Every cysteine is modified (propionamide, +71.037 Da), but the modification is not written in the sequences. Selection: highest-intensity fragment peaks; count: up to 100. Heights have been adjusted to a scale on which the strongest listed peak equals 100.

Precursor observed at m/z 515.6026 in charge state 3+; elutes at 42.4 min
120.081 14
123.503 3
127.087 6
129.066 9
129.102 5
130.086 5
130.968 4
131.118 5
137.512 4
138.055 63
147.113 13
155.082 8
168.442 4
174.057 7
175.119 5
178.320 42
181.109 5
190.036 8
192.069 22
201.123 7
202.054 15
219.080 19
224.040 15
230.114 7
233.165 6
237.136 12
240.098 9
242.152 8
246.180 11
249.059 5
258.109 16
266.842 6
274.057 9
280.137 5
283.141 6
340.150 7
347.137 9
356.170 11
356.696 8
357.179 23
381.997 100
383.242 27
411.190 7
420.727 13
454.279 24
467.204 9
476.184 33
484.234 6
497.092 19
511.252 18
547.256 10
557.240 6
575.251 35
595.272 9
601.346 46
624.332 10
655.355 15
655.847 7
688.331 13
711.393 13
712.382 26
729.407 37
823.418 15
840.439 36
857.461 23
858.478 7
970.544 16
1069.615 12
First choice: AM[Oxidation]QEVLQQFAHVK
How sure: 0.99
Also possible: n/a
PTMs: oxidation on M2
Monoisotopic mass: 1543.7817 Da
Error: +2.8 ppm
Cleavages seen: 11 of 12
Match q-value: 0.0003
Residues whose order the peaks leave open: A1-M2
Assignments:
y5	601.35
y6	729.41
y7-17	840.44
b5	575.25
b4	476.18
y3	383.24
y6-17	712.38
y4	454.28
y7	857.46
QEV internal	357.18
b2	219.08
b5-64	511.25
y8	970.54
QE internal	258.11
y11-17^2	655.36
imm. F	120.08
y1	147.11
b6	688.33
y7-17^2	420.73
y9	1069.62
HV internal	237.14
y2	246.18
FAH internal	356.17
b6-64	624.33
a5	547.26
b3	347.14
QE-18 internal	240.10
b2-64	155.08
LQ internal	242.15
y6-17^2	356.70
QE-28 internal	230.11
b5-18	557.24
QFAH internal	484.23
b3-64	283.14
y1-17	130.09
y1-18	129.10

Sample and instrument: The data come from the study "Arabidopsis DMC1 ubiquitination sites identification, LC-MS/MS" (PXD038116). Experimental condition: organism: Arabidopsis thaliana; material: recombinant DMC1 protein purified from Escherichia coli; treatment: in vitro ubiquitination assay. Proteins were cut into peptides with trypsin. Instrument | Orbitrap Fusion Lumos.